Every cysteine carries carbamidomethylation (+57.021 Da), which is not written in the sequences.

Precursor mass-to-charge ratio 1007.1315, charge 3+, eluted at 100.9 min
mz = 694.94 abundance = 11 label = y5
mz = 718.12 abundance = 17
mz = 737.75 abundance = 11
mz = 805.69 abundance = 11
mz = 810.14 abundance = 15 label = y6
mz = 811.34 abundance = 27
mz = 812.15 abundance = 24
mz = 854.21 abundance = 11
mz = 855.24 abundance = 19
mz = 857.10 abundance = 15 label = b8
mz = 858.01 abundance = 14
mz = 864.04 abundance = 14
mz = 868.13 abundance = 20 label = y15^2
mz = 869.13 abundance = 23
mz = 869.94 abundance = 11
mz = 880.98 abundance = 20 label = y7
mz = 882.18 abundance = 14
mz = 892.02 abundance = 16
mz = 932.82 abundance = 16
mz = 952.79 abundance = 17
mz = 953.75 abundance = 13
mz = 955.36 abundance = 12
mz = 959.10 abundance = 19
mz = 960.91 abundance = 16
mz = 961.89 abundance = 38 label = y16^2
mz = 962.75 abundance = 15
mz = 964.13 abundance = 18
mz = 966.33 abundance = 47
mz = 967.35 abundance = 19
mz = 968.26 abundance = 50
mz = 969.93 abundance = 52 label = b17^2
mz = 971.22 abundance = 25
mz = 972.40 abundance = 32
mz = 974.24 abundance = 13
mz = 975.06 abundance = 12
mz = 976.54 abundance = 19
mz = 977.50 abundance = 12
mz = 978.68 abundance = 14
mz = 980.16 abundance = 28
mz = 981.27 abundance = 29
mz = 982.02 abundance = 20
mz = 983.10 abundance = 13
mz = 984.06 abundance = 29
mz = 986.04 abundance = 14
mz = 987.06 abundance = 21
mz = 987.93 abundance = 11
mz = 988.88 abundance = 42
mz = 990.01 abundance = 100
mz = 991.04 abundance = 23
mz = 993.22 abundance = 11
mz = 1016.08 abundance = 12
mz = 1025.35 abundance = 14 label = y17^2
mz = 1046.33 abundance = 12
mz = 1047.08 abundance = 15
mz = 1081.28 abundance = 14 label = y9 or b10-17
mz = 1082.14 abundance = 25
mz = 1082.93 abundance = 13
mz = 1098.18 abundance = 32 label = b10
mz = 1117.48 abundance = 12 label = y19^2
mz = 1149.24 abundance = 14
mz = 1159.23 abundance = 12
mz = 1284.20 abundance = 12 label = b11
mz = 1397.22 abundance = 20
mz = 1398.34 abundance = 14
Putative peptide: IEDAIDEAIQWLDANQLAEADEFEDR, probable
PTMs: none | Monoisotopic mass: 3018.3731 Da | Cleavages seen: 9 of 25 | Measured neutral mass: 3018.373 Da | Order not fixed by the main ion series: I1-E7, L12-L17, A18-E19, E22-R26

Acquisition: Proteins were subjected to digestion with trypsin. Fragmentation used: CID. Fragment m/z values are accurate only to about 0.5.